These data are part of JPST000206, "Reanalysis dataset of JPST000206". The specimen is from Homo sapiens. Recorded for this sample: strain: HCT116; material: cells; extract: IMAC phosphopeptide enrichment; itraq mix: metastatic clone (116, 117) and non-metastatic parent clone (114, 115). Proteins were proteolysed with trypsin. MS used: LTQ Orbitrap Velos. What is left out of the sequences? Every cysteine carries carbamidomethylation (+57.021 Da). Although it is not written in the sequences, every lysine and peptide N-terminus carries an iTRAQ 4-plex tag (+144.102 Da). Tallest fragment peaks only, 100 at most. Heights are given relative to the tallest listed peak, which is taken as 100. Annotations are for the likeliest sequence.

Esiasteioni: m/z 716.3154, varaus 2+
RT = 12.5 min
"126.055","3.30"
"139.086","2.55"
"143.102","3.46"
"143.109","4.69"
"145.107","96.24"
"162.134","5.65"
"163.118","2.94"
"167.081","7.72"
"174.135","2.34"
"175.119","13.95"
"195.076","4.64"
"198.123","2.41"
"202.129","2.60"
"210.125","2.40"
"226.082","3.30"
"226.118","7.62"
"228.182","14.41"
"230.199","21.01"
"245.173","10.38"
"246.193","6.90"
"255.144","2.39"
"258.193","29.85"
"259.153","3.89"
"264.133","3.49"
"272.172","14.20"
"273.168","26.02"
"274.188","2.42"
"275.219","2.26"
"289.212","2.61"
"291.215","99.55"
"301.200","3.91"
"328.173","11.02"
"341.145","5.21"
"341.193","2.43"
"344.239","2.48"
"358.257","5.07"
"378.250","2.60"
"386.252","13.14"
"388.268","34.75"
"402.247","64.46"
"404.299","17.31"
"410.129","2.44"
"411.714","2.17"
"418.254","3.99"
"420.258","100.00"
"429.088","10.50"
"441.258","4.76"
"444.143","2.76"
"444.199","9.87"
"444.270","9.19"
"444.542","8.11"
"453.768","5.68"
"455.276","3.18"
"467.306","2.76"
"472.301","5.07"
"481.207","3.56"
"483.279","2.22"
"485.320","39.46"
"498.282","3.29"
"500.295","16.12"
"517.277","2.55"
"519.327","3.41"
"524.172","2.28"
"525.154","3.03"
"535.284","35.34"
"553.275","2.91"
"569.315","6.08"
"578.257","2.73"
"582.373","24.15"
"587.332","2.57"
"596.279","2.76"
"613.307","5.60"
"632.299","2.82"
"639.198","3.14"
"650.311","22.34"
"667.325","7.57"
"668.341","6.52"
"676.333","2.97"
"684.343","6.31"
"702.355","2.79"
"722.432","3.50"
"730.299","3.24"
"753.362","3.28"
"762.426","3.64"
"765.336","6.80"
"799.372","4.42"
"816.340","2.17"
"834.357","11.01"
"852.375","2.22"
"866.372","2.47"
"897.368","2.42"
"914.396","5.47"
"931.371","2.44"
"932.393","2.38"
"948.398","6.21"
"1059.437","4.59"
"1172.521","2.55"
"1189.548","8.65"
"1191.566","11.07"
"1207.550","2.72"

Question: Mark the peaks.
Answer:
- y1, 291.215
- y2, 420.258
- y3, 535.284
- y4, 650.311
- y5, 765.336
- b1, 258.193
- b2, 386.252
- b3, 500.295
- y1-NH3, 274.188
- y2-H2O, 402.247
- y3-H2O, 517.277
- y4-H2O, 632.299
- y6-H3PO4, 834.357
- y7-H3PO4, 948.398
- b4-H3PO4, 569.315
- b5-H3PO4, 684.343
- b6-H3PO4, 799.372
- b7-H3PO4, 914.396
- a1, 230.199
- a2, 358.257
- a3, 472.301
- p-H3PO4++, 667.325
- cleaved tag, 145.107

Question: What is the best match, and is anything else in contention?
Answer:
  LQNS(+79.97)DDDEK, probability 0.99

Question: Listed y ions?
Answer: y1, y2, y3, y4 and y5.

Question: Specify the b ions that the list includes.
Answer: b1, b2 and b3.

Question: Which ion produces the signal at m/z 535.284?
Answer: m/z 535.284: y3, the last 3 residues (DEK), charge 1+.

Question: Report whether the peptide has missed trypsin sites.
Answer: Zero missed sites.